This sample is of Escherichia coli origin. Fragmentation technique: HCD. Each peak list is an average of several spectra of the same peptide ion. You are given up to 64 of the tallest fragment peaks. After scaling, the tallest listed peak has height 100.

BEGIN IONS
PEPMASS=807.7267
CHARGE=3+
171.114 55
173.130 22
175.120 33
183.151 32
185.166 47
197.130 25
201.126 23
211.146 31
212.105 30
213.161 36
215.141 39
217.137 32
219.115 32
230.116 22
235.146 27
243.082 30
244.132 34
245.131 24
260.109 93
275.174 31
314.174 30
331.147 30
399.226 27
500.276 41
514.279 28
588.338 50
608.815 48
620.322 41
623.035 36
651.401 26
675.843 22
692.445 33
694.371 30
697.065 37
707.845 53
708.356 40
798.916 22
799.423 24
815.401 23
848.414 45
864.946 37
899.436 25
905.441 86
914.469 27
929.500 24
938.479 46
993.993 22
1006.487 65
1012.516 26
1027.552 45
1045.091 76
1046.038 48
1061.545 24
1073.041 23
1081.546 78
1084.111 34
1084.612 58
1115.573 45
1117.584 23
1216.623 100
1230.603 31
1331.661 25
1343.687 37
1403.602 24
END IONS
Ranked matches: {"MQASQFSAQVLDWYDKYGRK": 0.90}
Modifications: none; Protein match: Adenine DNA glycosylase (mutY, P17802); Residues whose order the peaks leave open: M1-Q2, S4-Q5, S7-V10, Y14-D15, K16-K20
Assignments: {"260.109": "b2+", "1081.546": "y18++", "1046.038": "y17++", "938.479": "y15++", "1115.573": "y8+", "1343.687": "y10+", "864.946": "y14++", "1230.603": "y9+", "243.082": "b2-NH3+", "331.147": "b3+", "651.401": "y5+", "929.500": "y7+", "1073.041": "y18-NH3++", "993.993": "y16-NH3++"}